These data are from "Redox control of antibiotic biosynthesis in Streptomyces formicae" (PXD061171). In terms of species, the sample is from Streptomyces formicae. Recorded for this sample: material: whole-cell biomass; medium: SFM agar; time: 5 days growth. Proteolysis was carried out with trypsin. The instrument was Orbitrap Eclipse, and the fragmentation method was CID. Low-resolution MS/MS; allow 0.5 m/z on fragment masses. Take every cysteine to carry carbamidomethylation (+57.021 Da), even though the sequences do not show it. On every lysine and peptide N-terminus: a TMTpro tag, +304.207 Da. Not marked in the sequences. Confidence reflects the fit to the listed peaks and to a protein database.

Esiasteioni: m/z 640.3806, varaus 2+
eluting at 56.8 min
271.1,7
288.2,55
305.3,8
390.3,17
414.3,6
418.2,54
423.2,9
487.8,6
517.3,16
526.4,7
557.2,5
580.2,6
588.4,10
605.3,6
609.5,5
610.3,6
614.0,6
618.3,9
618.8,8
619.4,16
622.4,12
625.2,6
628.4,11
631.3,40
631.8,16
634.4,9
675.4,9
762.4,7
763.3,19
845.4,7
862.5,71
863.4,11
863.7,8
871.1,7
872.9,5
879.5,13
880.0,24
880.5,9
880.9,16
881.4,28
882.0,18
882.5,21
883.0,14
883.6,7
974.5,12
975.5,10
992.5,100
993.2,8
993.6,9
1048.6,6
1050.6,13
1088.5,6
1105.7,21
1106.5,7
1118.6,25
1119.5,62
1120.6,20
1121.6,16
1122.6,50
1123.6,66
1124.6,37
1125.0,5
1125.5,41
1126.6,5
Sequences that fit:
1) IVASSTELR, 99%
Monoisotopic mass: 1278.7468 Da
Error: -0.1 ppm
Cleavages seen: 7 of 8
Protein: ATP synthase subunit delta (atpH, A0A291QG59)
Protein positions: 132-140
Residues whose order the peaks leave open: T6-E7
Annotated peaks:
271.1,7 [y2-NH3]
288.2,55 [y2]
305.3,8 [unassigned]
390.3,17 [a1]
414.3,6 [unassigned]
418.2,54 [b1]
423.2,9 [unassigned]
487.8,6 [unassigned]
517.3,16 [b2]
526.4,7 [unassigned]
557.2,5 [unassigned]
580.2,6 [unassigned]
588.4,10 [b3]
605.3,6 [y5]
609.5,5 [unassigned]
610.3,6 [unassigned]
614.0,6 [unassigned]
618.3,9 [unassigned]
618.8,8 [unassigned]
619.4,16 [unassigned]
622.4,12 [unassigned]
625.2,6 [unassigned]
628.4,11 [unassigned]
631.3,40 [parent-H2O 2+]
631.8,16 [unassigned]
634.4,9 [unassigned]
675.4,9 [b4]
762.4,7 [b5]
763.3,19 [y7]
845.4,7 [unassigned]
862.5,71 [y8]
863.4,11 [y8 isotope]
863.7,8 [unassigned]
871.1,7 [unassigned]
872.9,5 [unassigned]
879.5,13 [unassigned]
880.0,24 [unassigned]
880.5,9 [unassigned]
880.9,16 [unassigned]
881.4,28 [unassigned]
882.0,18 [unassigned]
882.5,21 [unassigned]
883.0,14 [unassigned]
883.6,7 [unassigned]
974.5,12 [b7-H2O]
975.5,10 [unassigned]
992.5,100 [b7]
993.2,8 [unassigned]
993.6,9 [unassigned]
1048.6,6 [unassigned]
1050.6,13 [unassigned]
1088.5,6 [unassigned]
1105.7,21 [b8]
1106.5,7 [b8 isotope]
1118.6,25 [unassigned]
1119.5,62 [unassigned]
1120.6,20 [unassigned]
1121.6,16 [unassigned]
1122.6,50 [unassigned]
1123.6,66 [unassigned]
1124.6,37 [unassigned]
1125.0,5 [unassigned]
1125.5,41 [unassigned]
1126.6,5 [unassigned]